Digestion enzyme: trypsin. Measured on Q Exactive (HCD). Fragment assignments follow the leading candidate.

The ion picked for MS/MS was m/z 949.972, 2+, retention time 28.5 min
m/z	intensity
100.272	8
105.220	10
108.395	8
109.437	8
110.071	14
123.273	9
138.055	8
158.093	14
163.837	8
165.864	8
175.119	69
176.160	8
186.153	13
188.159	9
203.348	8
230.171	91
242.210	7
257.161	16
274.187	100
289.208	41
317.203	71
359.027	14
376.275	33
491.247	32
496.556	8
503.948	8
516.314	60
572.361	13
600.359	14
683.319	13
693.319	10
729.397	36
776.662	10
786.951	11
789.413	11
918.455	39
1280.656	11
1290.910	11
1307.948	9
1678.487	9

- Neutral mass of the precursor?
  1897.929 Da, which is the difference m/z − 1.00728 multiplied by 2.

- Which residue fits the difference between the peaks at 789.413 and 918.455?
  The gap amounts to 129.042; the matching residue is glutamate (E) at residue mass 129.043.

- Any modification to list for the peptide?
  Yes. Reportable: a TMT 6/10/11-plex tag on the N-terminus.

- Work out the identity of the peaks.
  175.119 y1, 274.187 y2, 516.314 y4, 789.413 y7, 918.455 y8, 317.203 b1, 600.359 b4, 729.397 b5, 491.247 b7^2, 158.093 y1-NH3, 257.161 y2-NH3, 289.208 a1, 572.361 a4, 110.071 imm H, 230.171 whole tag

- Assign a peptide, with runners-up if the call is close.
  [TMT6plex]-SPSVEHDEASDLEVR, very strong, 99%

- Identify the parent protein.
  Smoothelin-like protein 2 (Smtnl2, Q8CI12), residues 129 to 143.

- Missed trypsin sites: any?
  Zero missed sites.

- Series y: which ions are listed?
  y1, y2, y4, y7 and y8.